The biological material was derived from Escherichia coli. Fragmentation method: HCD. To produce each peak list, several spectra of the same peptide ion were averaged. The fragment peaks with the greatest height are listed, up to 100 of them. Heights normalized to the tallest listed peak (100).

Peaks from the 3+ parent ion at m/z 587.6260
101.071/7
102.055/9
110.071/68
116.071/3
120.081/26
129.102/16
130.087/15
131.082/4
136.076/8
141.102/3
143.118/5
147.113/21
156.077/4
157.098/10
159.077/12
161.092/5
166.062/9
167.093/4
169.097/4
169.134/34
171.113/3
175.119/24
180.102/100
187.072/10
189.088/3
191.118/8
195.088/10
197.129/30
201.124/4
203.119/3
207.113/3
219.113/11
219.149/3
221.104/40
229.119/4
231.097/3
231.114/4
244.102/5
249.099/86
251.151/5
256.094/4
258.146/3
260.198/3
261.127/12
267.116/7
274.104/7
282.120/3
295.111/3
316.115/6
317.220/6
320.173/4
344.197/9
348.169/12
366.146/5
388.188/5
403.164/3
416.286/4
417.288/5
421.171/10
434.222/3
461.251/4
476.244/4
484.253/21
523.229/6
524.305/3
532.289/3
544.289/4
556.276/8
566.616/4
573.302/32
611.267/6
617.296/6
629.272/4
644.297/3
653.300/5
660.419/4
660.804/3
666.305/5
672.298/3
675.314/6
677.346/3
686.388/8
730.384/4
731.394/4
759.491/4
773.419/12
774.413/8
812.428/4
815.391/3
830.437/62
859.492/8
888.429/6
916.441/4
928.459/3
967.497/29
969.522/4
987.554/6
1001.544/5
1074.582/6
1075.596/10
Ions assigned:
102.055 → imm. E
110.071 → imm. H
120.081 → imm. F
175.119 → y1
256.094 → ASD-H2O internal
258.146 → GSL internal
261.127 → b2
274.104 → ASD internal
282.120 → HGS internal
388.188 → y3-NH3
421.171 → FASD internal
476.244 → y4
484.253 → y9++
532.289 → y10-NH3++
556.276 → y5-NH3
573.302 → y5
677.346 → y13++
686.388 → y6
773.419 → y7
774.413 → y7 M+1
812.428 → y8-H2O
830.437 → y8
967.497 → y9
ID: L[Oxidation]MFASDIHGSLPATER
How sure: high, 99%
PTMs: oxidation on L1
Chemical formula: C76H121N21O25S
Monoisotopic mass: 1759.8563 Da
Matched intensity: 34%
Organism: Escherichia coli
Residues the ladder does not order: L1-M2, A4-I7, A13-E15